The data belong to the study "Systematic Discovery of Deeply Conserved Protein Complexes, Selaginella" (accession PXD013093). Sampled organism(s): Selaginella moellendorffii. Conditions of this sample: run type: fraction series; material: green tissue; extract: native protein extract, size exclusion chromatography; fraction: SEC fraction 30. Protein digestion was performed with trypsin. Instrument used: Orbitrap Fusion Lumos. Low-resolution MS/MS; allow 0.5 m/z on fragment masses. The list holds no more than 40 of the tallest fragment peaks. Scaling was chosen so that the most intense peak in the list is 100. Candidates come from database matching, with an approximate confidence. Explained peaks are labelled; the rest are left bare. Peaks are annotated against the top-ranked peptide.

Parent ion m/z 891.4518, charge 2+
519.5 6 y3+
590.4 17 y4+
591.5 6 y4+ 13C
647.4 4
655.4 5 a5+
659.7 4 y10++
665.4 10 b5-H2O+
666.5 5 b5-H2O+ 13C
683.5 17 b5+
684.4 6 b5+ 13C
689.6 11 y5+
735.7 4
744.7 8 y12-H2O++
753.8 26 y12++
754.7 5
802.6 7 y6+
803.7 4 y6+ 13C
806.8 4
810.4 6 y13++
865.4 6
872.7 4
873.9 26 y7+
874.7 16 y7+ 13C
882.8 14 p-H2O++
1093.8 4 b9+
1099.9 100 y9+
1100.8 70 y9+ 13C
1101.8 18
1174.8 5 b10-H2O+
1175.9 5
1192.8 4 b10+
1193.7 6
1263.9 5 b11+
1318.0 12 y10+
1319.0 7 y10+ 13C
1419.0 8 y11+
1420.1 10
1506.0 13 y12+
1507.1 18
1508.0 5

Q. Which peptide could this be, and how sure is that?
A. {"YLSTW[Dioxidation]PEALVAWWK": 0.90}

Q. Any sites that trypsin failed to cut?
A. There are none.

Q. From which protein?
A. Laminin G domain-containing protein (SELMODRAFT_445106, D8SFM0), residues 738 to 751; the same sequence is also encoded elsewhere (other genes: 4).

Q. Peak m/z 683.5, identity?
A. What appears at m/z 683.5 is b5+, namely the first 5 residues (YLSTW), charge 1+.

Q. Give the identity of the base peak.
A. m/z 1099.9 is y9+: the last 9 residues (PEALVAWWK), charge 1+.